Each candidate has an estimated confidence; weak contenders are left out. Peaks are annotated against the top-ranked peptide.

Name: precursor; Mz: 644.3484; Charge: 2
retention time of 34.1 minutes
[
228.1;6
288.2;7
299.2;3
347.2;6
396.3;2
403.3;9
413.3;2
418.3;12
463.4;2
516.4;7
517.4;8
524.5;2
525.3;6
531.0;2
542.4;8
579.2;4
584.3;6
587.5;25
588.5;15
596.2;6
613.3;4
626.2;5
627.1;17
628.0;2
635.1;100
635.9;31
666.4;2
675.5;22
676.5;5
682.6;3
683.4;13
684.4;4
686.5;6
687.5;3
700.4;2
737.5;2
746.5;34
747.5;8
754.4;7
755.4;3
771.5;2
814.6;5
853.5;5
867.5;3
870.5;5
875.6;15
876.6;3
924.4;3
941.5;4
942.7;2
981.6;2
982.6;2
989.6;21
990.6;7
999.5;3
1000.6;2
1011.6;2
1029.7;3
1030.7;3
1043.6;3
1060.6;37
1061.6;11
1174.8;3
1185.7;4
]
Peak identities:
ion	m/z
b(2)	228.1
b(3)	299.2
y(3)	347.2
b(4)-NH3	396.3
b(4)	413.3
y(4)	418.3
y(5)	517.4
b(5)-NH3	525.3
y(11)++	531.0
b(5)	542.4
y(6)	588.5
b(6)-NH3	596.2
b(6)	613.3
p-H2O++	635.1
y(7)	675.5
y(7) M+1	676.5
b(7)-NH3	683.4
b(7)-NH3 M+1	684.4
b(7)	700.4
y(8)	746.5
y(8) M+1	747.5
b(8)-NH3	754.4
b(8)-NH3 M+1	755.4
b(9)-NH3	853.5
b(9)	870.5
y(9)	875.6
y(9) M+1	876.6
b(10)-NH3	924.4
b(10)	941.5
b(10) M+1	942.7
y(10)	989.6
y(10) M+1	990.6
b(11)-NH3	1011.6
y(11)-NH3	1043.6
y(11)	1060.6
y(11) M+1	1061.6
y(12)	1174.8
Potential peptides:
- INANEASAVASLK (prob. 99%)
PTMs: none; Molecular formula: C54H94N16O20; Monoisotopic mass: 1286.6830 Da; Share of listed intensity explained: 71%

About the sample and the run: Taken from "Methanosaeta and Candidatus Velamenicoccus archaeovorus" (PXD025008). Digestion was done with trypsin. How were the spectra acquired? On LTQ Orbitrap Velos, using CID. Fragments were measured at unit resolution, so match them within 0.5 m/z.